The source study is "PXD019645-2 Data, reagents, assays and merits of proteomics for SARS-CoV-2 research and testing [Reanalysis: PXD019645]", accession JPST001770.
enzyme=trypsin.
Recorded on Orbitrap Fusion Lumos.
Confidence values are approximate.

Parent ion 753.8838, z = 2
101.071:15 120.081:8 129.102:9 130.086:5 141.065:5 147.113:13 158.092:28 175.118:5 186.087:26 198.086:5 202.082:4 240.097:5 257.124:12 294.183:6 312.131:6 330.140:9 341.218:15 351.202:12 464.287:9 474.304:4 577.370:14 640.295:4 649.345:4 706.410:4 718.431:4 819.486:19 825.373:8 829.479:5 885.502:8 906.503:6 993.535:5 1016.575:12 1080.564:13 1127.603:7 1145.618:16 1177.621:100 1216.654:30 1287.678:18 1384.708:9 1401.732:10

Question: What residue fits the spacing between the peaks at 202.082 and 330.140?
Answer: Gap of 128.058 observed, consistent with residue mass 128.059 for glutamine (Q).

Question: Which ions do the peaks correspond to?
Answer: y1 +R 175.118; y4 +SVL 474.304; y6 +MI 718.431; y8 +ST 906.503; y9 +S 993.535; y10 +S 1080.564; y11 +P 1177.621; b2 +NS 202.082; b3 +Q 330.140; y1-17 158.092; y12-18 1287.678; b3-18 312.131; immonium Q 101.071

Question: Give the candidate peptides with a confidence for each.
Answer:
  NSQPSSSTMISVLR - 0.99

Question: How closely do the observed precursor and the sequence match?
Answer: Since the calculated m/z is 753.8827, the error works out to +1.5 ppm.

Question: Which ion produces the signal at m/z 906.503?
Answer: The signal at m/z 906.503 corresponds to y8, namely the last 8 residues (STMISVLR), charge 1+.

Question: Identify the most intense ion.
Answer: m/z 1177.621 is y11: the last 11 residues (PSSSTMISVLR), charge 1+.